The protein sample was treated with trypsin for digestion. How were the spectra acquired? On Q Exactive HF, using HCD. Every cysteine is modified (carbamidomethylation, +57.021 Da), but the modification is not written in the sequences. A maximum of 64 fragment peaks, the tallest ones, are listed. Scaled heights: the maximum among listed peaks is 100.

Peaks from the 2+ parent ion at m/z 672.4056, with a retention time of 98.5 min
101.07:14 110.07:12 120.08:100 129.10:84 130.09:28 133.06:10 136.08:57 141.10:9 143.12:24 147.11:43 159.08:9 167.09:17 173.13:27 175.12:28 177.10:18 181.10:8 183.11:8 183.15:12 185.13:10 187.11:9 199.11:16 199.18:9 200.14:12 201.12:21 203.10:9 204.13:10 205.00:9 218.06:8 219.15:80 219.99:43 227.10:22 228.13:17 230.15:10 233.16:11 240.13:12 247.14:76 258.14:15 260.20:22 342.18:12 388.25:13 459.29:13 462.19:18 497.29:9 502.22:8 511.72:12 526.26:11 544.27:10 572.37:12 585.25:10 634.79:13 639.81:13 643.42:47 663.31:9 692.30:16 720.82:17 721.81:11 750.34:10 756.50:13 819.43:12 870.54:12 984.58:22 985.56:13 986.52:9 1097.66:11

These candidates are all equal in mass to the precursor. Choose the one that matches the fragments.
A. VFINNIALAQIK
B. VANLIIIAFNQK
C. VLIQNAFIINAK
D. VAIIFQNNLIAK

A fits best.

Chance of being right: 0.99
Ions assigned: 101.07: imm(Q), 120.08: imm(F), 129.10: y1-H2O, 130.09: y1-NH3, 147.11: y1, 219.15: a2, 247.14: b2, 260.20: y2, 342.18: internal INN, 388.25: y3, 459.29: y4, 572.37: y5, 643.42: y6, 756.50: y7, 870.54: y8, 984.58: y9, 1097.66: y10